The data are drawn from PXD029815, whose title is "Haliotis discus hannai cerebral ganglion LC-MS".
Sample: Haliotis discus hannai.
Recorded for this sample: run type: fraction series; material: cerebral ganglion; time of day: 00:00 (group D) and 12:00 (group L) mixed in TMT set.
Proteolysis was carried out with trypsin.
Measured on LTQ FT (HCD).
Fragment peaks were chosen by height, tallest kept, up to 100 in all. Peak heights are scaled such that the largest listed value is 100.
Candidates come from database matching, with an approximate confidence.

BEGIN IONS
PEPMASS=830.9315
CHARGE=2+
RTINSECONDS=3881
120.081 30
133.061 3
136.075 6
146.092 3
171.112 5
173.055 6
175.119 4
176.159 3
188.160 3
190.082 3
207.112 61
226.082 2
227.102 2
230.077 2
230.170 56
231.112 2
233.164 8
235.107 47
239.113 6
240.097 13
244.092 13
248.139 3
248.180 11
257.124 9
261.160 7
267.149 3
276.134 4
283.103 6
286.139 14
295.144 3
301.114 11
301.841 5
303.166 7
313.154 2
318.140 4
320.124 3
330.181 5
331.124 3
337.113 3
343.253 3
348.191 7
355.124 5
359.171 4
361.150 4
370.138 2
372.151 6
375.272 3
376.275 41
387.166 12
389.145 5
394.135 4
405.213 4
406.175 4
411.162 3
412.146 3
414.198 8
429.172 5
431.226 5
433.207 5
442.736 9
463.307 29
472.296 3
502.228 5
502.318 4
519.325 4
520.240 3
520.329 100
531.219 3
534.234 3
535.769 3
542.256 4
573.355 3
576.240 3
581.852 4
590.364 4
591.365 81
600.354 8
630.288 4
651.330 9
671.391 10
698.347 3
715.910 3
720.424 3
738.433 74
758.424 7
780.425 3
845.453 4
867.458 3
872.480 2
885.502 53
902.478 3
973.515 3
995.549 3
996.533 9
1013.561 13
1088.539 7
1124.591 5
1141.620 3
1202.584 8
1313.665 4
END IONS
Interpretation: SFLGDQQFFAGSK[+229.1629] (99%)
Explained intensity: 74%; Bond coverage: 11 of 12; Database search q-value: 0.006
Peak labels: immonium F 120.081; internal-LG 171.112; internal-GD 173.055; a2 207.112; cleaved tag 230.170; internal-FL-CO 233.164; b2 235.107; internal-DQ 244.092; internal-QF-CO 248.139; internal-QQ 257.124; internal-FL 261.160; internal-FF-CO 267.149; internal-QF 276.134; internal-LGD 286.139; internal-FF 295.144; internal-GDQ 301.114; b3-H2O 330.181; b3 348.191; internal-DQQ 372.151; y1 376.275; b4 405.213; internal-LGDQ 414.198; internal-GDQQ 429.172; internal-FLGD 433.207; y2 463.307; b5-H2O 502.228; y3-H2O 502.318; b5 520.240; y3 520.329; y4-H2O 573.355; y4 591.365; b6-H2O 630.288; y5-H2O 720.424; y5 738.433; y6 885.502; y7-H2O 995.549; y7-NH3 996.533; y7 1013.561; y8-NH3 1124.591; y8 1141.620; y10 1313.665